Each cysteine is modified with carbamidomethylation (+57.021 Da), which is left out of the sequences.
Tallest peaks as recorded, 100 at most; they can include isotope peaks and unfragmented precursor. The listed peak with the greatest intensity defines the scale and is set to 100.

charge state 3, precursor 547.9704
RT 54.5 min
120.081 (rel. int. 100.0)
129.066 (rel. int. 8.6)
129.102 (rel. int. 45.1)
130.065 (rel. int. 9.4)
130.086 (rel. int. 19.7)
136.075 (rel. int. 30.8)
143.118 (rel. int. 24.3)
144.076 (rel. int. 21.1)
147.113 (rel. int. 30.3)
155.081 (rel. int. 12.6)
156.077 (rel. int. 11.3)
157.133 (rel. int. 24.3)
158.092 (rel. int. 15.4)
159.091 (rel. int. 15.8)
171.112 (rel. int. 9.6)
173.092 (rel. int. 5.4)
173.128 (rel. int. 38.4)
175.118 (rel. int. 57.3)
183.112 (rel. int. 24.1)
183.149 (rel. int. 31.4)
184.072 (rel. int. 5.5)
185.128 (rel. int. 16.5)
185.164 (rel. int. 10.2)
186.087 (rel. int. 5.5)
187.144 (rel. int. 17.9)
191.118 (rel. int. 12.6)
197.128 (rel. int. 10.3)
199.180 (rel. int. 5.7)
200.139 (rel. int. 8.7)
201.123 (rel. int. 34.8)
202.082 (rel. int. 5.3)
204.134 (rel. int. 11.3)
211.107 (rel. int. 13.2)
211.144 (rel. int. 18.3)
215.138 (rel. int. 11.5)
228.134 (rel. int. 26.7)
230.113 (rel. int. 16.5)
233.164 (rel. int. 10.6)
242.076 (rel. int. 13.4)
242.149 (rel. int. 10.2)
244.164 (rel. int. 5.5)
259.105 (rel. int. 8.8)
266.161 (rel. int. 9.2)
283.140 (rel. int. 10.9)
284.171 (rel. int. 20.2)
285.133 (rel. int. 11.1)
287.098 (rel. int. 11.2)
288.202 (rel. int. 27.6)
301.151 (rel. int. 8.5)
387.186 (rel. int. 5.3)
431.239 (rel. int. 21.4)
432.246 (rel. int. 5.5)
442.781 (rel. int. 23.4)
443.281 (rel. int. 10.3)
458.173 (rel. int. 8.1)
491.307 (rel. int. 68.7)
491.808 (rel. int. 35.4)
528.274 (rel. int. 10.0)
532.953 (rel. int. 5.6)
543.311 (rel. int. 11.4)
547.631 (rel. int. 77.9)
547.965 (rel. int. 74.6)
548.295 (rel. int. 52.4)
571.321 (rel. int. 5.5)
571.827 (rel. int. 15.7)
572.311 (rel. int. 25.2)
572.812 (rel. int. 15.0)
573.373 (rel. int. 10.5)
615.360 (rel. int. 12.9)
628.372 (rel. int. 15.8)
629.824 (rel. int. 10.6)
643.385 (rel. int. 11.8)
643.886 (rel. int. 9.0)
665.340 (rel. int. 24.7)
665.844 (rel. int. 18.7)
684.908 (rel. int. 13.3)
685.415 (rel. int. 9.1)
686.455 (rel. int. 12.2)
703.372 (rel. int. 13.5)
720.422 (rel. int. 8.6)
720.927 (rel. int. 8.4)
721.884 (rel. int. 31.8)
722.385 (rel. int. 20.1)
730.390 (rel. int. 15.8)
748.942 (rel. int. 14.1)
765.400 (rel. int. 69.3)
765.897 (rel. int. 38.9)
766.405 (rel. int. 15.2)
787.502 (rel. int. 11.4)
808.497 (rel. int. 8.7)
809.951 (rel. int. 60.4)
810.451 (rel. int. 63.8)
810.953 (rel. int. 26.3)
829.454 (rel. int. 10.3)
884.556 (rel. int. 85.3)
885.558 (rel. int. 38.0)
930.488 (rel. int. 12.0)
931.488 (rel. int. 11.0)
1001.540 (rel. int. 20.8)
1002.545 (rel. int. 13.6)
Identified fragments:
120.081 → immonium F
129.102 → y1-H2O
130.086 → y1-NH3
147.113 → y1
200.139 → a2
211.107 → b2-NH3
228.134 → b2
266.161 → y2-H2O
284.171 → y2
431.239 → y3
432.246 → y3 iso1
528.274 → b5
615.360 → y5
730.390 → y6
829.454 → y7
1001.540 → y9
1002.545 → y9 iso1
Peptide: LNATQIATVDAIFHK 99%
Modified residues: none; Chemical formula: C74H120N20O22; Monoisotopic mass: 1640.8886 Da; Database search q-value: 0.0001; Observed mass: 1640.889 Da; Stretches of unproven order: L1-N2, A3-Q5, A7-T8, A11-I12

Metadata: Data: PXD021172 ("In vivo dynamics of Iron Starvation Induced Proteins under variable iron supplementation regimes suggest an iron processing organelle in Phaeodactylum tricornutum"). This one is from Phaeodactylum tricornutum. Experimental condition: material: cells. Digestion protease: trypsin. Acquisition was done on Q Exactive Plus.